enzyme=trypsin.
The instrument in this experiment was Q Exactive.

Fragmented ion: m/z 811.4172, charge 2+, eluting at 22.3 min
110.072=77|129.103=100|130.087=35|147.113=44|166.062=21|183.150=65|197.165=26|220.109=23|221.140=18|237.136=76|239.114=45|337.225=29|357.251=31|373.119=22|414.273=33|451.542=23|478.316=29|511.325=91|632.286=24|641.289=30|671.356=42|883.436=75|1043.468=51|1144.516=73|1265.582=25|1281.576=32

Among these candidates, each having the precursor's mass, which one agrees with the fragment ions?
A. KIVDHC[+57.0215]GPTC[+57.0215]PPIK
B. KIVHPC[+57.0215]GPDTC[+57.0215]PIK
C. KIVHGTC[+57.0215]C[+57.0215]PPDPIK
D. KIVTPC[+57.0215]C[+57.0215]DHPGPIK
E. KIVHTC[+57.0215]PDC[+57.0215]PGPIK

Candidate E. Ion matches (b and y): 5 for A, 7 for B, 7 for C, 7 for D and 12 for E.

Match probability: 0.99
Interpreted peaks: 110.072 [imm H]; 129.103 [y1-H2O]; 130.087 [y1-NH3]; 147.113 [y1]; 237.136 [internal-VH]; 239.114 [internal-HT]; 357.251 [y3]; 373.119 [internal-C[+57.0215]PD]; 414.273 [y4]; 478.316 [b4]; 511.325 [y5]; 632.286 [y11-H2O^2]; 641.289 [y11^2]; 671.356 [y6]; 883.436 [y8]; 1043.468 [y9]; 1144.516 [y10]; 1265.582 [b11]; 1281.576 [y11]